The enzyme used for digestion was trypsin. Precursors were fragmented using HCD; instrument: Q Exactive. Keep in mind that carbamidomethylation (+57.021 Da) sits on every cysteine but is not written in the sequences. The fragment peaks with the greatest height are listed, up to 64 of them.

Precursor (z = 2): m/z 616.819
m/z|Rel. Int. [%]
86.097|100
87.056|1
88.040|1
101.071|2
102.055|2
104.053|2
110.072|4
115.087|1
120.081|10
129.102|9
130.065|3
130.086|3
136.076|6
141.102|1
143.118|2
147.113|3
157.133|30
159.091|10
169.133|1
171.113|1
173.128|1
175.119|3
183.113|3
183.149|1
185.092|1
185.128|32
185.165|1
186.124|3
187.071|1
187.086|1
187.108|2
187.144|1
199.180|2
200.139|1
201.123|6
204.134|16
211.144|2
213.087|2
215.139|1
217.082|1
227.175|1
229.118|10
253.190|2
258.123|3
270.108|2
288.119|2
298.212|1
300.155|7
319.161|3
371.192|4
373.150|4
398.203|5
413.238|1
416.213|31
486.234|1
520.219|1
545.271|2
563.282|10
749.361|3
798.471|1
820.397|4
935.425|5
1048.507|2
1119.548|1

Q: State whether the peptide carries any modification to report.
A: Modifications to report: none.

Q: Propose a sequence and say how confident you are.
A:
#1 IAIDAWFPDGK | 0.99

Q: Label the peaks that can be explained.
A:
y(1) 147.113
y(2) 204.134
y(3) 319.161
y(4) 416.213
y(5) 563.282
y(6) 749.361
y(7) 820.397
y(8) 935.425
y(9) 1048.507
y(10) 1119.548
b(2) 185.128
b(3) 298.212
b(4) 413.238
y(1)-H2O 129.102
y(1)-NH3 130.086
y(2)-H2O 186.124
y(2)-NH3 187.108
y(4)-H2O 398.203
y(5)-H2O 545.271
a(2) 157.133
int(PD-CO) 185.092
int(DA) 187.071
int(ID-CO) 201.123
int(PD) 213.087
int(ID) 229.118
int(AW) 258.123
int(PDG) 270.108
int(AID) 300.155
int(AIDA) 371.192
int(DAW) 373.150
int(IDAW) 486.234
int(DAWF) 520.219
immonium L/I 86.097
immonium D 88.040
immonium F 120.081
immonium W 159.091

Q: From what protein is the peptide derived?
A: Exported protein (VSAL_I0400, B6ELM2), residues 32 to 42.

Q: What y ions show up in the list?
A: y1, y2, y3, y4, y5, y6, y7, y8, y9 and y10.

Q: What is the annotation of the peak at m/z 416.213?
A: m/z 416.213, ion y(4), the last 4 residues (PDGK), charge 1+.